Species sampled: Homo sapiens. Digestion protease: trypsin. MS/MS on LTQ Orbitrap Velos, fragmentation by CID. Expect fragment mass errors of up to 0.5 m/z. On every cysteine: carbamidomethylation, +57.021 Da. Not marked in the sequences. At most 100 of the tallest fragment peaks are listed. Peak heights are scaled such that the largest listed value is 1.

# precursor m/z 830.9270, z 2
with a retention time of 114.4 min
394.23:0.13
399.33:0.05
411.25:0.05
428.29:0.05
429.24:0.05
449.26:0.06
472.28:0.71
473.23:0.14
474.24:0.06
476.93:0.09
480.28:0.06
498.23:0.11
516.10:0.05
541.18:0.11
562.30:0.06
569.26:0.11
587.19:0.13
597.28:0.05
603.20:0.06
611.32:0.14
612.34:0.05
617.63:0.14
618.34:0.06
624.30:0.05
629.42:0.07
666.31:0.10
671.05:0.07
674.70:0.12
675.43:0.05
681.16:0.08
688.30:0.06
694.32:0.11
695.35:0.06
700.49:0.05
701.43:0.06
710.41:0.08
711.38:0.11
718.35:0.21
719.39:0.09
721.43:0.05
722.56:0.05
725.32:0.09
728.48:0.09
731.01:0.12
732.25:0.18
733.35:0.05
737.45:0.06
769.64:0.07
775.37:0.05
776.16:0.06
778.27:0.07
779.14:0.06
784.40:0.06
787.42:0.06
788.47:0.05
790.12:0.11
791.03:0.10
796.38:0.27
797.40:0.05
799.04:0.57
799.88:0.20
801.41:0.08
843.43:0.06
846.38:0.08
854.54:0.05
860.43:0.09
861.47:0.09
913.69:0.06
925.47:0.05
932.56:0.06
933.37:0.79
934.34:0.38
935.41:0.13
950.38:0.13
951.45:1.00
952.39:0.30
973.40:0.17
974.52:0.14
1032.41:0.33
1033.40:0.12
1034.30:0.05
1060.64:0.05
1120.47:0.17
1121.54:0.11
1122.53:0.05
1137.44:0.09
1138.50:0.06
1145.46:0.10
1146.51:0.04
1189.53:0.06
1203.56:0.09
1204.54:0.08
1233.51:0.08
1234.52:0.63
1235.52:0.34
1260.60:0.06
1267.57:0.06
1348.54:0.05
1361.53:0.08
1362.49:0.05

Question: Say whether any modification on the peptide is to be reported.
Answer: Yes, the peptide carries a heavy SILAC label on R15.

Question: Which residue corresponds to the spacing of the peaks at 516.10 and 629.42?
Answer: Peak-to-peak difference 113.32; matches leucine or isoleucine (L/I), residue mass 113.08.

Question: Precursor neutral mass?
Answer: Taking the proton mass 1.00728 off the m/z and then multiplying by 2 gives 1659.839 Da.

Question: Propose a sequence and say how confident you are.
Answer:
#1 SIVTDLVSQMDPHGR[Label:13C(6)] (99%)

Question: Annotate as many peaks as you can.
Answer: y4+ (472.28); y4+ iso1 (473.23); b5-H2O+ (498.23); b5+ (516.10); y5-H2O+ (569.26); y5+ (587.19); b6-H2O+ (611.32); b6-H2O+ iso1 (612.34); b6+ (629.42); b7-H2O+ (710.41); y6+ (718.35); y6+ iso1 (719.39); b7+ (728.48); y13++ (731.01); y7+ (846.38); b9-H2O+ (925.47); y8+ (933.37); y8+ iso1 (934.34); y9+ (1032.41); y9+ iso1 (1033.40); y10+ (1145.46); y10+ iso1 (1146.51); b11+ (1189.53); y11+ (1260.60); y12+ (1361.53); y12+ iso1 (1362.49)

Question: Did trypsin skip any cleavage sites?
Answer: Zero missed sites.